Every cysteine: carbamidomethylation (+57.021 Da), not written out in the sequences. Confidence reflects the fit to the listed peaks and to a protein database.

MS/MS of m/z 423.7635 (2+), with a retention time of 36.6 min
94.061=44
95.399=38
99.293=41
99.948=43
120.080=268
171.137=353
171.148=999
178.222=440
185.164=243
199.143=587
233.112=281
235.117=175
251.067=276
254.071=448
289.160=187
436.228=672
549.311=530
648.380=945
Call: VVVIFGGR
Match probability: 0.99
Chemical formula: C40H67N11O9
Theoretical neutral mass: 845.5123 Da
Mass error: +0.1 ppm
Matched intensity: 64%
Bond coverage: 4 of 7
Protein: Short chain dehydrogenase (MSMEG_3879, A0QZ32)
Taxon: Mycolicibacterium smegmatis
Precursor neutral mass: 845.512 Da
Peak annotations: 120.080 (immonium F), 171.148 (a2), 199.143 (b2), 289.160 (y3), 436.228 (y4), 549.311 (y5), 648.380 (y6)

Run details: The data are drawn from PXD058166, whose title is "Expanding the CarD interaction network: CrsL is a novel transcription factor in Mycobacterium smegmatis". organism=Mycolicibacterium smegmatis. The sample: material: cells; genotype: ApeB-FLAG; treatment: anhydrotetracycline induction; dose: 10 ng/mL anhydrotetracycline; time: stationary phase (24 h); medium: Middlebrook 7H9 with 0.2% glycerol and 0.05% Tween 80; extract: anti-FLAG immunoprecipitation eluate. The enzyme used for digestion was trypsin. Spectra were recorded on Orbitrap Fusion Lumos using HCD fragmentation.